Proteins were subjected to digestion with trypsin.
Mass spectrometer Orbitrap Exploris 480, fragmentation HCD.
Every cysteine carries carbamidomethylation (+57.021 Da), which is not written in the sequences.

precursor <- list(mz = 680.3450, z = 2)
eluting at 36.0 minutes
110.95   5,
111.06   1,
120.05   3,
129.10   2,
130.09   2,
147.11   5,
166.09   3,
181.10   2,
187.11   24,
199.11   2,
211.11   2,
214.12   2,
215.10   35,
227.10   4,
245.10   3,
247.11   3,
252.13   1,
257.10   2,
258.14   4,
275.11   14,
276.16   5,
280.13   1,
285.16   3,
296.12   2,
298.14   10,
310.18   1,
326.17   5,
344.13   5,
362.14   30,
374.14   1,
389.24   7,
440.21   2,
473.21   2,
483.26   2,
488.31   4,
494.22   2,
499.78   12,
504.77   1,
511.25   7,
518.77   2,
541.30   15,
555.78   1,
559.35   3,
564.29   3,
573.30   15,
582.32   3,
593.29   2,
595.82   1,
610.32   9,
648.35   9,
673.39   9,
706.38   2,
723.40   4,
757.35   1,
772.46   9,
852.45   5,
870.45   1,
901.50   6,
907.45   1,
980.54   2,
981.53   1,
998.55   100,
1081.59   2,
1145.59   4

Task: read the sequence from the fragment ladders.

The neutral mass calculated from the precursor m/z 680.3450 and charge 2+ is 1358.675 Da.

y ladder from the C-terminus, baseline water + proton = 19.018:
y1 147.11: +128.09 = K
y2 276.16: +129.05 = E
y3 389.24: +113.08 = L/I
y4 488.31: +99.07 = V
y5 559.35: +71.04 = A
y6 673.39: +114.04 = N
y7 772.46: +99.07 = V
y8 901.50: +129.04 = E
y9 998.55: +97.05 = P
y10 1145.59: +147.04 = M(+15.99)
Subtract the last y ion from the whole peptide (MH+): 214.09 = a gap consistent with D + V

b series | from N-terminus | start H+ (1.007):
b2 215.10: +214.09 = a gap consistent with D + V
b3 362.14: +147.04 = M(+15.99)

Sequence with mass gaps: [gap 214.09]M[Oxidation]PEVNAVLEK. Any L could be I.

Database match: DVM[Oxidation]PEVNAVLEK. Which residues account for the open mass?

DV weighs 214.095, for the gap of 214.09.
Total: 1358.675 Da calculated, 1358.675 Da from the precursor.

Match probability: 0.99
Annotated peaks:
- y9, 998.55
- b2, 215.10
- b3, 362.14
- a2, 187.11
- y10++, 573.30
- y10-CH4SO++, 541.30
- y9++, 499.78
- b3-CH4SO, 298.14
- y7, 772.46
- y6, 673.39
- precursor-CH4SO++, 648.35
- int. PEVNAV, 610.32
- int. PEVNA, 511.25
- y3, 389.24
- y8, 901.50
- y1, 147.11
- b3-H2O, 344.13
- int. PEV, 326.17
- y2, 276.16
- y10, 1145.59
- y4, 488.31
- y2-H2O, 258.14
- int. PE, 227.10
- y5, 559.35
- y10-H2O++, 564.29
- int. VNA, 285.16
- int. VM[Oxidation], 247.11
- int. M[Oxidation]P, 245.10
- int. PEVN, 440.21
- y1-H2O, 129.10
- int. PE-CO, 199.11
- y1-NH3, 130.09
- y9-H2O, 980.54
- y10-CH4SO, 1081.59
- int. VN, 214.12
- int. VM[Oxidation]PE, 473.21
- int. M[Oxidation]PE, 374.14
- b9-CH4SO, 907.45
- y9-NH3, 981.53